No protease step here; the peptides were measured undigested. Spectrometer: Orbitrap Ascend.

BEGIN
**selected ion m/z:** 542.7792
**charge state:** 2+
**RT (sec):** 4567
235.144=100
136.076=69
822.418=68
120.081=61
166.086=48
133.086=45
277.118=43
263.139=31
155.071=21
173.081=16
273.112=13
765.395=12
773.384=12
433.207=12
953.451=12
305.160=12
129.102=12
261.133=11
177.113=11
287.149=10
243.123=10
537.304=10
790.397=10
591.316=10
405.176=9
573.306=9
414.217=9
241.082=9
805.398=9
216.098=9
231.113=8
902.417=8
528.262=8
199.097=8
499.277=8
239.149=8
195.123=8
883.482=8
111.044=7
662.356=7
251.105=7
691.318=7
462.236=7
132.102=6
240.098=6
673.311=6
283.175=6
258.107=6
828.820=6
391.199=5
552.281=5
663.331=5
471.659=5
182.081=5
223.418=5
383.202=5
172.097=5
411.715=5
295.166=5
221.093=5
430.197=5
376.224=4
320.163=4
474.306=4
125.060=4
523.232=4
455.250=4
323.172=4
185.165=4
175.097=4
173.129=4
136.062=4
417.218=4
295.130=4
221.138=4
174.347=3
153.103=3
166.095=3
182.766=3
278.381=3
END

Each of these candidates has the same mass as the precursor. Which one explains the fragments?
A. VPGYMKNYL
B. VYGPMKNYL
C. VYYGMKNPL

Result: B, VYGPMKNYL. b and y ions matched: 6 for A, 12 for B and 5 for C.

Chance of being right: 99%
Peak annotations: a2 = 235.144, Imm-Y = 136.076, y7 = 822.418, b2 = 263.139, y6 = 765.395, b8 = 953.451, y4 = 537.304, b7 = 790.397, int. GPMK = 414.217, y7-NH3 = 805.398, y1 = 132.102, y3-H2O = 391.199, y6++ = 383.202, y7++ = 411.715, y2 = 295.166, b3 = 320.163, b4 = 417.218